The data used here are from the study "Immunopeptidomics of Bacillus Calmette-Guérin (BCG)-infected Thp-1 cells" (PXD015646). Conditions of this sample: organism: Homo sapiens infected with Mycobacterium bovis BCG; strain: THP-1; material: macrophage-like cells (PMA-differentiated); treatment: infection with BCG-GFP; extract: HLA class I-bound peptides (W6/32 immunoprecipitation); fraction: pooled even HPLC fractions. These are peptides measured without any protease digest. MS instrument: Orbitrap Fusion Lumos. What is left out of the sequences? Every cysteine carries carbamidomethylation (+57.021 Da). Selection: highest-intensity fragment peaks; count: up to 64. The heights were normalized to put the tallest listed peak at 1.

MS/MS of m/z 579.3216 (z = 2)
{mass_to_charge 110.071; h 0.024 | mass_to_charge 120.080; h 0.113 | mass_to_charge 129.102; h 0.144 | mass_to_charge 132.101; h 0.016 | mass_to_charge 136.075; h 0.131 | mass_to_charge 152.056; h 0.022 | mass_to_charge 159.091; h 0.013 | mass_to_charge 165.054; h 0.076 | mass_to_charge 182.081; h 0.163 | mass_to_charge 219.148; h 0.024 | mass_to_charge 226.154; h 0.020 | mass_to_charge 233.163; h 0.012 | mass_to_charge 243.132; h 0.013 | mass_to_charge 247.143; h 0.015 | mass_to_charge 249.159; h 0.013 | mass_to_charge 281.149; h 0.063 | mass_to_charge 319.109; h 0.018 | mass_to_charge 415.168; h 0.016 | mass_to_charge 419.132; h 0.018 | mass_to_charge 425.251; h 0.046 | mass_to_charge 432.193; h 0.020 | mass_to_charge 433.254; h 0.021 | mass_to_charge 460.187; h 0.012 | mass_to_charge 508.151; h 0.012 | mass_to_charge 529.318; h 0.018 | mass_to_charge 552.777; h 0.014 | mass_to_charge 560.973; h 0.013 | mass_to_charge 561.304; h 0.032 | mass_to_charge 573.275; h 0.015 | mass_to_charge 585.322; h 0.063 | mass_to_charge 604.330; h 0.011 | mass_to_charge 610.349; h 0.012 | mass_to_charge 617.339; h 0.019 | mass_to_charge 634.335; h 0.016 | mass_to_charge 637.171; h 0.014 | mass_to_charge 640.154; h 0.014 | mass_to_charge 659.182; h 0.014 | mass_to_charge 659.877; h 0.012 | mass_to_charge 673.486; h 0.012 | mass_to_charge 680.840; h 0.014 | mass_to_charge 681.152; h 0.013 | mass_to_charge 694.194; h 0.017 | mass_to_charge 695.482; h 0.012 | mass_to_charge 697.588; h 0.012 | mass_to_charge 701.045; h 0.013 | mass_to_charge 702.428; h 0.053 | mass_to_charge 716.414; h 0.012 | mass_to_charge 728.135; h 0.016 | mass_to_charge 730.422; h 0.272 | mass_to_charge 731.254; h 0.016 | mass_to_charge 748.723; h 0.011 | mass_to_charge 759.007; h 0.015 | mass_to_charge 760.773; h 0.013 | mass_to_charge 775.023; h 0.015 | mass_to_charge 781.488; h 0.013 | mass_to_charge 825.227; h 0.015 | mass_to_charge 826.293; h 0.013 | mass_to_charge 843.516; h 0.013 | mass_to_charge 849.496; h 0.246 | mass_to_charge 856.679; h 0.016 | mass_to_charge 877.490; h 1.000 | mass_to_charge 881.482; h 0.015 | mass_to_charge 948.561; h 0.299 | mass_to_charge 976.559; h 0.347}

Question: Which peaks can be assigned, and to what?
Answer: 182.081 (y1 +Y), 281.149 (y2 +V), 881.482 (y7), 433.254 (b3 +YLR), 617.339 (b5 +PS), 730.422 (b6 +L), 877.490 (b7 +F), 976.559 (b8 +V), 249.159 (a2), 702.428 (a6), 849.496 (a7), 948.561 (a8), 219.148 (int. FV-CO), 247.143 (int. FV), 120.080 (imm. F), 136.075 (imm. Y)

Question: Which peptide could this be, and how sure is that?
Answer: YLRPSLFVY (0.99)

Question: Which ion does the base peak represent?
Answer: The ion b7 gives the peak at m/z 877.490; it corresponds to the first 7 residues (YLRPSLF), charge 1+.